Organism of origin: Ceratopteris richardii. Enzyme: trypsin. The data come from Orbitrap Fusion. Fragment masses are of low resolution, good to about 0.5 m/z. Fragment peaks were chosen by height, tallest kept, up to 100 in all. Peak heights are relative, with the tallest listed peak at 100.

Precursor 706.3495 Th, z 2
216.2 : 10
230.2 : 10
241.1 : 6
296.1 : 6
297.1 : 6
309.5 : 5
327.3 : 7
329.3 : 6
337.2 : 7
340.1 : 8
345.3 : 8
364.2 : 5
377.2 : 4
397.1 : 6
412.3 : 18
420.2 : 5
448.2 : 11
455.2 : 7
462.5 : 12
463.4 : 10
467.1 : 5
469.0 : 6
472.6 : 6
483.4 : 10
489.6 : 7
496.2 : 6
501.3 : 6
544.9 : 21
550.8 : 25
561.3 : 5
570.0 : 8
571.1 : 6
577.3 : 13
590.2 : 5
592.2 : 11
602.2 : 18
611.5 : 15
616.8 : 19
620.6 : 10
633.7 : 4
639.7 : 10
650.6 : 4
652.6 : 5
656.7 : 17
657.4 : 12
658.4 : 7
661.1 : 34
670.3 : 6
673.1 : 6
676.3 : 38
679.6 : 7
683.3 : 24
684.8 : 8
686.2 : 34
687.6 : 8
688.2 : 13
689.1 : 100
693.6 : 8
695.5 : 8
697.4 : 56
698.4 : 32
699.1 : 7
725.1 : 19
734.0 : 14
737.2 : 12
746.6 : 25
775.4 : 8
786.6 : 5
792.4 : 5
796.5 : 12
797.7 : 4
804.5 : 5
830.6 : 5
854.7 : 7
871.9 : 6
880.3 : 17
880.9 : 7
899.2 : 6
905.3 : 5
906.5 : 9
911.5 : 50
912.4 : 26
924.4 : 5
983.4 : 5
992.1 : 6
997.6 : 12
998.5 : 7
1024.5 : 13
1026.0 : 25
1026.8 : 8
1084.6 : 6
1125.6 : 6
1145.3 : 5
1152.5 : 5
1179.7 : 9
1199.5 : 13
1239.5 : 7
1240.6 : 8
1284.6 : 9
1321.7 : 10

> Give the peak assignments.
420.2 -> y4; 695.5 -> y7; 796.5 -> y8; 911.5 -> y9; 1024.5 -> y10; 1152.5 -> y11; 620.6 -> y12++; 501.3 -> b5; 804.5 -> b8; 905.3 -> b9; 216.2 -> y2-H2O; 483.4 -> b5-H2O; 697.4 -> precursor-H2O++; 912.4 -> y9 isotope

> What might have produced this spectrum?
  ATSQLDTSTSSVSK (prob. 99%)

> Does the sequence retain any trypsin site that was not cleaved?
Missed sites: 0.